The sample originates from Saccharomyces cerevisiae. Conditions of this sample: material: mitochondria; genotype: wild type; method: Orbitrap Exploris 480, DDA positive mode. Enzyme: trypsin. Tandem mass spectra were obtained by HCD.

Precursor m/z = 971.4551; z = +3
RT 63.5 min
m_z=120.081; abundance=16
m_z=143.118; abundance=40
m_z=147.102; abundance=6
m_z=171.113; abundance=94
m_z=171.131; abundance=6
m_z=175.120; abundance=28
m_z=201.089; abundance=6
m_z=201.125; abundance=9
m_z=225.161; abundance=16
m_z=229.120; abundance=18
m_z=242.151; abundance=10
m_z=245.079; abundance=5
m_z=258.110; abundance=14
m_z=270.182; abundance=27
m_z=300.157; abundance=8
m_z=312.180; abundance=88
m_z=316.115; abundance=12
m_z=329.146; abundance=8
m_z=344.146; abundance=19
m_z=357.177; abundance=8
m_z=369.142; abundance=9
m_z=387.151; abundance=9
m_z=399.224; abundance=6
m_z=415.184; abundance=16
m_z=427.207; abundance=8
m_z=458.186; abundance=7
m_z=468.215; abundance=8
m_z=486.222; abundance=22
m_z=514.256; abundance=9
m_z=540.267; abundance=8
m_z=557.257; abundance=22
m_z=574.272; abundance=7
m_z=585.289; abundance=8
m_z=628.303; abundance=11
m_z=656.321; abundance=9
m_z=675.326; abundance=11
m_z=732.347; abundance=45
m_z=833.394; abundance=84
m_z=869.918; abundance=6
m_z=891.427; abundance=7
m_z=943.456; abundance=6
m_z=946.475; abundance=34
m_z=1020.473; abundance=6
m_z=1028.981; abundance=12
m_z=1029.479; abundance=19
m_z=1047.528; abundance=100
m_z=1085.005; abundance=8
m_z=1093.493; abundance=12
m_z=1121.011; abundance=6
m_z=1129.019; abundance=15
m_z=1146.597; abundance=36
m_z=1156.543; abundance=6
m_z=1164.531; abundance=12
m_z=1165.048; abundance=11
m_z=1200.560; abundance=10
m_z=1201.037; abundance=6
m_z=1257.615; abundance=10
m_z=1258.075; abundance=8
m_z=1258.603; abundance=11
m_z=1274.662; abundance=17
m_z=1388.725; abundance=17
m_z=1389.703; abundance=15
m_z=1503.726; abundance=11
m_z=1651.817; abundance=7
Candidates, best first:
1. VAVEDAAAENGFSFDN[Deamidated]QVTITGTFDHR (tentative, 50%)
2. VAVEDAAAEN[Deamidated]GFSFDNQVTITGTFDHR (tentative, 45%)
The fragments leave the site open.
Protein: Dihydrolipoyllysine-residue acetyltransferase component of pyruvate dehydrogenase complex, mitochondrial (LAT1, P12695)
Organism: Saccharomyces cerevisiae
Peak assignments, assuming the first: y9 (1047.528), b2 (171.113), y2 (312.180), y7 (833.394), y6 (732.347), a2 (143.118), y10 (1146.597), y8 (946.475), y1 (175.120), b3 (270.182), y4-NH3 (557.257), y18²⁺ 13C (1029.479), int VED (344.146), int VE (229.120), y11 (1274.662), immonium F (120.081), int AVED (415.184), y20²⁺ (1129.019), y12 (1389.703), int DAA (258.110), int EDA (316.115), y21²⁺ (1164.531), y18²⁺ (1028.981), y19²⁺ (1093.493), y5 (675.326), y11-NH3 (1257.615), int VT (201.125), int EDAA (387.151), b7 (656.321), b5 (514.256), y3 (427.207), b6 (585.289), int AVE (300.157), int DAAA (329.146), y19-NH3²⁺ (1085.005), y4 (574.272), y16²⁺ (943.456), int AE (201.089), b4 (399.224), b12-H2O (1156.543), y18-NH3²⁺ (1020.473), y15²⁺ (869.918), int ED (245.079)